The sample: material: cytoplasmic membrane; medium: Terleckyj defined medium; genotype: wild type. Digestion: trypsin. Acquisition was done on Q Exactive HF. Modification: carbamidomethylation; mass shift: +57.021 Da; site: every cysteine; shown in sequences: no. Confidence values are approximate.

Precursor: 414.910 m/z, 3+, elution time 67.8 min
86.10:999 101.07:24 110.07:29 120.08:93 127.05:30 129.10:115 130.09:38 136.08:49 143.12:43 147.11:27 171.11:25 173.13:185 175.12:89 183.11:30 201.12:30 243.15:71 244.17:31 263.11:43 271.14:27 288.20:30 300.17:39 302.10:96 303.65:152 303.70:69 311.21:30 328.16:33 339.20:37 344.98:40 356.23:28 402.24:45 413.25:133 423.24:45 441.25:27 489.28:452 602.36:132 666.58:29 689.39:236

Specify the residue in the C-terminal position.
R, that is, arginine.

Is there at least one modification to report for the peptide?
Negative.

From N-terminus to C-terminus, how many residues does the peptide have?
Residue count: 13.

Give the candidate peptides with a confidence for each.
#1 IGGGVGISLSNLR (very high, 99%)

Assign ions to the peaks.
175.12 = y(1); 288.20 = y(2); 402.24 = y(3); 489.28 = y(4); 602.36 = y(5); 689.39 = y(6); 339.20 = y(10) 3+; 171.11 = b(2); 441.25 = b(6); 423.24 = b(6)-H2O; 143.12 = a(2); 413.25 = a(6); 173.13 = int. IS-CO; 183.11 = int. IS-H2O; 201.12 = int. IS; 271.14 = int. GGGV; 86.10 = Imm-L/I